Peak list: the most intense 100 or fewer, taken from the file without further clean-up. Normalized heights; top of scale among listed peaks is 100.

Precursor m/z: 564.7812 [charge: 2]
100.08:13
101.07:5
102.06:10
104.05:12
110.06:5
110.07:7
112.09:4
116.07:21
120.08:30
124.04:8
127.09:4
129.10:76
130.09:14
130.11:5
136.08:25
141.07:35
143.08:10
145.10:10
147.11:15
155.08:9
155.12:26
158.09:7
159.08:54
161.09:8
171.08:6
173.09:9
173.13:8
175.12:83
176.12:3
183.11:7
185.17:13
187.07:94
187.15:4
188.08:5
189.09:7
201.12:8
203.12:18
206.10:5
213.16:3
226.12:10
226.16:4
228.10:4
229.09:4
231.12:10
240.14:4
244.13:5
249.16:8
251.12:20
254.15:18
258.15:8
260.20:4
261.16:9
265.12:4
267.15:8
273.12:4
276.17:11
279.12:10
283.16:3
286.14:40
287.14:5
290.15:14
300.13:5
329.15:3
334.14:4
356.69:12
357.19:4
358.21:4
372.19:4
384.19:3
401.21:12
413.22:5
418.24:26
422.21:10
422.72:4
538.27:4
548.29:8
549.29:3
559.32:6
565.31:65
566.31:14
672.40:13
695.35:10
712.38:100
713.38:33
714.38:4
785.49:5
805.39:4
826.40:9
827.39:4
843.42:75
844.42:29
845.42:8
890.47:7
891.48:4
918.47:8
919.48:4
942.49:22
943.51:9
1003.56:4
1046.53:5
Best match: GEVMFFKDR
Probability correct: 99%
Mods: none | Molecular formula: C51H77N13O14S | Precursor mass error: +4.0 ppm | Share of listed intensity explained: 57% | Backbone bonds with an ion: 7 of 8 | Protein: Interstitial collagenase (MMP1, P03956) | Organism: Homo sapiens | Observed mass: 1127.548 Da | Residues whose order the peaks leave open: G1-E2
Fragment ions: 175.12 y1 +R | 290.15 y2 +D | 418.24 y3 +K | 283.16 y4^2 +F | 712.38 y5 +F | 356.69 y5^2 | 843.42 y6 +M | 422.21 y6^2 | 942.49 y7 +V | 187.07 b2 +GE | 286.14 b3 +V | 158.09 y1-NH3 | 273.12 y2-NH3 | 401.21 y3-NH3 | 548.29 y4-NH3 | 695.35 y5-NH3 | 826.40 y6-NH3 | 159.08 a2 | 258.15 a3 | 203.12 int VM-CO | 231.12 int VM | 244.13 int KD | 251.12 int MF-CO | 276.17 int FK | 279.12 int MF | 538.27 int FFKD | 102.06 E immonium | 104.05 M immonium | 112.09 R-NH3 immonium | 120.08 F immonium | 176.12 y1+i | 188.08 b2+i | 287.14 b3+i | 357.19 y5^2+i | 422.72 y6^2+i | 549.29 y4-NH3+i | 713.38 y5+i | 714.38 y5+2i | 827.39 y6-NH3+i | 844.42 y6+i | 845.42 y6+2i

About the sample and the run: The sample was obtained from Homo sapiens. Protease for the digest: trypsin. Fragmentation method: HCD.